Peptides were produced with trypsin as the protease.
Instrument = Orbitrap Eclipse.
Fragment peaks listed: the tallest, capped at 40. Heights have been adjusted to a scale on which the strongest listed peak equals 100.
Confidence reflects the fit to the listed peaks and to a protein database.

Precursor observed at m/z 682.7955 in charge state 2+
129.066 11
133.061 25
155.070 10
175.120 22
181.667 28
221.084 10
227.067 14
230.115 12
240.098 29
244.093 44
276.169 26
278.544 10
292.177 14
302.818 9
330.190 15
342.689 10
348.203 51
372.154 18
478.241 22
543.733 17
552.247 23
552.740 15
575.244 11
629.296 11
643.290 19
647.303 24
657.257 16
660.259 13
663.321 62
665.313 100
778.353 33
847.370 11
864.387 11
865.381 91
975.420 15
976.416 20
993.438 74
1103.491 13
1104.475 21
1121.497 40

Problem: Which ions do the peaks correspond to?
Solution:
- y1, 175.120
- y2, 276.169
- y3, 478.241
- y5, 663.321
- y6, 778.353
- y7, 865.381
- y8, 993.438
- y9, 1121.497
- b2, 244.093
- b3, 372.154
- y7-18, 847.370
- y8-18, 975.420
- y8-17, 976.416
- y9-18, 1103.491
- y9-17, 1104.475
- y9-18^2, 552.247
- y9-17^2, 552.740
- b2-17, 227.067

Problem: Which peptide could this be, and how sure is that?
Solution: {"DQQQSDGQW(+15.99)TR": "probable, 90%"}

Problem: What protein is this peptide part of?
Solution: Protein Rv2993c (Rv2993c, I6Y276), residues 150 to 160.

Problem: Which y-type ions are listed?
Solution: y1, y2, y3, y5, y6, y7, y8 and y9.